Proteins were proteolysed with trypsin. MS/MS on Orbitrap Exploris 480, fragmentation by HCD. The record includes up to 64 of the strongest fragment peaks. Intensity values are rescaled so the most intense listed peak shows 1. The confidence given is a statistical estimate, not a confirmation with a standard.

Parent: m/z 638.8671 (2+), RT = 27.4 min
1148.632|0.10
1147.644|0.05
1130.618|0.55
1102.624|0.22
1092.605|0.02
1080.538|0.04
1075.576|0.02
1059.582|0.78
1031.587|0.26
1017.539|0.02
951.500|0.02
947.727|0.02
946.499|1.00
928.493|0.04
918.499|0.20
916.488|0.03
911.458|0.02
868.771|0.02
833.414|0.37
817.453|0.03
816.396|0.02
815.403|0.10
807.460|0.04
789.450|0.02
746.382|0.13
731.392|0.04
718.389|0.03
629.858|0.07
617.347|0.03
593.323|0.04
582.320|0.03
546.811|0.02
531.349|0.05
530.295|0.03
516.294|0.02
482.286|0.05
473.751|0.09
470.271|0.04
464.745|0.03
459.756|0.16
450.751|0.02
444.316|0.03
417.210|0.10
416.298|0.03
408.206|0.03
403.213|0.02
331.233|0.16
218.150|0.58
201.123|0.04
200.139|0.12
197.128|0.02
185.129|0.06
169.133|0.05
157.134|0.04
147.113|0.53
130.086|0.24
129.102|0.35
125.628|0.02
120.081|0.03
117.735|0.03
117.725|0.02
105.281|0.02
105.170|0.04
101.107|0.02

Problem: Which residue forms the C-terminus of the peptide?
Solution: Lysine [K].

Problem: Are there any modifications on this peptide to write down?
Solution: The answer is no.

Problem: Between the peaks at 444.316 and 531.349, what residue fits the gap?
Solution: The match is serine (S): gap 87.033, residue mass 87.032.

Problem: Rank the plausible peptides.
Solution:
1. LAERFESLLAK - 99%

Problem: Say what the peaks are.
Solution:
- 101.107: Imm-K
- 120.081: Imm-F
- 129.102: y1-H2O
- 130.086: y1-NH3
- 147.113: y1
- 157.134: a2
- 185.129: b2
- 200.139: y2-H2O
- 201.123: y2-NH3
- 218.150: y2
- 331.233: y3
- 408.206: b7-H2O²⁺
- 417.210: b7²⁺
- 444.316: y4
- 464.745: b8-H2O²⁺
- 470.271: b4
- 473.751: b8²⁺
- 482.286: y8²⁺
- 530.295: b9²⁺
- 531.349: y5
- 546.811: y9²⁺
- 582.320: y10²⁺
- 629.858: prec-H2O²⁺
- 718.389: a6
- 746.382: b6
- 789.450: y7-H2O
- 807.460: y7
- 815.403: b7-H2O
- 833.414: b7
- 918.499: a8
- 928.493: b8-H2O
- 946.499: b8
- 1031.587: a9
- 1059.582: b9
- 1075.576: y9-NH3
- 1092.605: y9
- 1102.624: a10
- 1130.618: b10